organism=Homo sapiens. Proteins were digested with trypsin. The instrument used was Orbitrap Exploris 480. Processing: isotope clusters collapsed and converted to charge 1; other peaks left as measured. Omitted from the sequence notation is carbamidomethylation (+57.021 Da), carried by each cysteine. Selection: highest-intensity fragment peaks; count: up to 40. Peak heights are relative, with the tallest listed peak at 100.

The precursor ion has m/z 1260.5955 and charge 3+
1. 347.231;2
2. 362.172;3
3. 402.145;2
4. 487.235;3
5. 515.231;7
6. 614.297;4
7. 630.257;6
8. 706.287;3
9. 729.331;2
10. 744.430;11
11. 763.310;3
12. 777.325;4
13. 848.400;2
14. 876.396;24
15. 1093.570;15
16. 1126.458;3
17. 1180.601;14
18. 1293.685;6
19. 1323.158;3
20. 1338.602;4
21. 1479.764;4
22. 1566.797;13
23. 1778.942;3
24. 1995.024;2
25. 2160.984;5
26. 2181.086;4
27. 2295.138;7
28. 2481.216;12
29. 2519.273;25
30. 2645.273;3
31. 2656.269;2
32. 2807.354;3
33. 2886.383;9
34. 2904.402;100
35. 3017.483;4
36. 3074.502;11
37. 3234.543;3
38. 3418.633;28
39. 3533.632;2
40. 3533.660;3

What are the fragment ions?
347.231,y3
744.430,y7
1093.570,y10
1180.601,y11
1293.685,y12
1479.764,y13
1566.797,y14
1778.942,y16
1995.024,y18
2181.086,y20
2295.138,y21
2481.216,y22
2807.354,y24
2904.402,y25
3017.483,y26
3074.502,y27
3234.543,y28
3418.633,y30
3533.632,y31
362.172,b3
706.287,b6
763.310,b7
876.396,b8
2886.383,y25-H2O
848.400,a8
402.145,internal PSCG
515.231,internal PSCGL

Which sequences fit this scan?
* VFDPSCGLPYYWNADTDLVSWLSPHDPNSVVTK | 0.99

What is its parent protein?
Polyglutamine-binding protein 1 (PQBP1, O60828), residues 55 to 87.

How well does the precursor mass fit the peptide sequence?
Referenced to the computed m/z of 1260.5944, the error is +0.9 ppm.

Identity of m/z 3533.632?
m/z: 3533.632 | Ion: y31 | Description: the last 31 residues (DPSCGLPYYWNADTDLVSWLSPHDPNSVVTK), charge 1+